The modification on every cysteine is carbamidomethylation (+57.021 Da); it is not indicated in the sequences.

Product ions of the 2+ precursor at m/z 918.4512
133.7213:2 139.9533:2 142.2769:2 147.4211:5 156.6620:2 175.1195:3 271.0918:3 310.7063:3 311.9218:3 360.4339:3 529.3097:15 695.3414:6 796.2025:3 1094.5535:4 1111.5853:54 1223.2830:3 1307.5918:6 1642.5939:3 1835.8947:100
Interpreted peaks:
175.1195  y_1 +R
529.3097  y_5
1111.5853  y_10
695.3414  y_12²⁺ +YD
1307.5918  b_11
1094.5535  y_10-NH3
1835.8947  precursor
Candidates:
1. ALFDYDPVRDDGLPSR [0.90]
Chemical formula: C81H122N22O27; Monoisotopic mass: 1834.8850 Da; Mass error: +1.6 ppm; Share of listed intensity explained: 84%; Cleavages seen: 4 of 15; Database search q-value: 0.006; Source protein: Disks large 1 tumor suppressor protein isoform X1 (LOC113497791, A0A7E5VYW9); Neutral mass: 1834.888 Da

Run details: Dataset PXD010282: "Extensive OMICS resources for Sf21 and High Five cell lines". The study covers Spodoptera frugiperda and Trichoplusia ni. Experimental condition: strain: High Five; material: cells; extract: tryptic peptides, high pH reversed-phase prefractionated; method: MaxQuant Andromeda peak list, HCD FTMS. Proteins were digested with trypsin. The peak lists were processed by MaxQuant, which moves fragments of known charge to their 1+ m/z.